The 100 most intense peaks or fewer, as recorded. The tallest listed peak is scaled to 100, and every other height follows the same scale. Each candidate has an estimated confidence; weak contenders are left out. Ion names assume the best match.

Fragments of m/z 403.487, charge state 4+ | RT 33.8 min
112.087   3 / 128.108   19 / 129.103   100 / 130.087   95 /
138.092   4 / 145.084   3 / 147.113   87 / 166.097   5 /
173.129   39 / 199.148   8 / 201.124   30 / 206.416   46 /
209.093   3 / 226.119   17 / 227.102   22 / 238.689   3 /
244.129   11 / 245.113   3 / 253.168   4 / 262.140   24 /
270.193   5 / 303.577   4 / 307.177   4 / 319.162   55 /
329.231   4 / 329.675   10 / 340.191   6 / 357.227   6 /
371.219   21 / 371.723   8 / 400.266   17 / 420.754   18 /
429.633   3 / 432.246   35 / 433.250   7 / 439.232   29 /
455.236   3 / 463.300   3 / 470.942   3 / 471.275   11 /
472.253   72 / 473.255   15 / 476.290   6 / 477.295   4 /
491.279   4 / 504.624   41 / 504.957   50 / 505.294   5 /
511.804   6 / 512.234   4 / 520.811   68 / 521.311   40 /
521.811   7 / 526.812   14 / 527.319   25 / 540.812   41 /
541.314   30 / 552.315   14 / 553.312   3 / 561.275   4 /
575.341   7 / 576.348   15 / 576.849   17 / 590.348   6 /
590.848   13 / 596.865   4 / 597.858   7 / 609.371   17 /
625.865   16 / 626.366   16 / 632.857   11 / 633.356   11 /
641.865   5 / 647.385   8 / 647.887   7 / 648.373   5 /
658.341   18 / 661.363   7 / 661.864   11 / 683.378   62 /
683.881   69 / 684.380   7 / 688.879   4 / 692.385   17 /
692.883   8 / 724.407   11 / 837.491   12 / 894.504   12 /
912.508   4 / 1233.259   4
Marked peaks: 147.113 y_1 +K, 262.140 y_2 +D, 319.162 y_3 +G, 432.246 y_4 +L, 658.341 y_6 +PE, 329.675 y_6 2+, 520.811 y_9 2+ +LRI, 470.942 y_12 3+ +VRD, 504.624 y_13 3+ +T, 201.124 b_2 +VT, 420.754 b_7 2+, 590.348 b_10 2+ +IPE, 129.103 y_1-H2O, 130.087 y_1-NH3, 244.129 y_2-H2O, 245.113 y_2-NH3, 511.804 y_9-H2O 2+, 724.407 b_13-NH3 2+, 173.129 a_2, 357.227 internal-TVR, 472.253 internal-TVRD, 512.234 internal-PELGD, 112.087 Imm-R-NH3, 433.250 y_4 M+1, 473.255 internal-TVRD M+1, 504.957 y_13 3+ M+1, 505.294 y_13 3+ M+2, 521.311 y_9 2+ M+1, 521.811 y_9 2+ M+2
Candidates:
#1 VTVRDLRIPELGDK [99%]
Mods: none | Molecular formula: C70H123N21O22 | Theoretical neutral mass: 1609.9152 Da | Matched intensity: 53% | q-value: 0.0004 | From protein: DNA-directed RNA polymerase subunit beta (PF1564, Q8U0M3) | Species: Pyrococcus furiosus

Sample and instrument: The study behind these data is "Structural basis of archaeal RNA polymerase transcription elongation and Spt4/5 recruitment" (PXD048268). The material is from Pyrococcus furiosus. Sample conditions: material: His-tag affinity eluate from cell lysate; genotype: His-tagged rpoD (RNA polymerase subunit D); treatment: pulldown bait: His-tagged RNA polymerase; time: 12 hours growth; medium: half-strength SME with yeast extract, peptone, pyruvate; setting: 95 °C, anaerobic. The peptides come from proteins digested with trypsin. These spectra were measured on Q Exactive HF.